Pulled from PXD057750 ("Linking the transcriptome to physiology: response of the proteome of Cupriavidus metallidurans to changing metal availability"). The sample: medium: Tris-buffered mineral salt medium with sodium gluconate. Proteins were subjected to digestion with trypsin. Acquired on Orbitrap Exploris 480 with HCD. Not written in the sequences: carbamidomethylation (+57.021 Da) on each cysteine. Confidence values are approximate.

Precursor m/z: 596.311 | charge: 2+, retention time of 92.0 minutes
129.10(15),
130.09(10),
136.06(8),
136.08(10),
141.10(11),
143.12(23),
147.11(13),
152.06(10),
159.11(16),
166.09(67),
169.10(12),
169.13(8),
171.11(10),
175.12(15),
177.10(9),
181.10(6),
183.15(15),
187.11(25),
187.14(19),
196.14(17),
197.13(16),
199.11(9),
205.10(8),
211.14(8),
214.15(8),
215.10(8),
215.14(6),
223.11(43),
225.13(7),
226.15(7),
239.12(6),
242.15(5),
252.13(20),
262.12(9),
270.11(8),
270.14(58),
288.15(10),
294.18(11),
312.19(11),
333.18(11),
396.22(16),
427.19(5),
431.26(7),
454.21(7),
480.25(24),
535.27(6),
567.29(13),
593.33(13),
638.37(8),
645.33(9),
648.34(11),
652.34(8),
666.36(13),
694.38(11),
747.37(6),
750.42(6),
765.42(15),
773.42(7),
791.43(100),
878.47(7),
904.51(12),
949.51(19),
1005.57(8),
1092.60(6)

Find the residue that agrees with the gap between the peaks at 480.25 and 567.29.
A residue mass of 87.03, that of serine (S), matches the observed gap of 87.04.

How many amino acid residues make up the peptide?
12 amino acid residues.

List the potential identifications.
IGATHSVVFGGF
Match confidence: high

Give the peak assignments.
[(143.12, "a2"), (166.09, "y1"), (171.11, "b2"), (205.10, "y2-H2O"), (214.15, "a3"), (223.11, "y2"), (242.15, "b3"), (262.12, "y3-H2O"), (427.19, "y4"), (480.25, "b5"), (567.29, "b6"), (648.34, "b7-H2O"), (666.36, "b7"), (765.42, "b8")]

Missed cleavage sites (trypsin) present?
Count: 0.

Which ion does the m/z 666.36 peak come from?
The ion at m/z 666.36 is b7, corresponding to the first 7 residues (IGATHSV), charge 1+.

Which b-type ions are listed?
b2, b3, b5, b6, b7 and b8.

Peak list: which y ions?
y1, y2 and y4.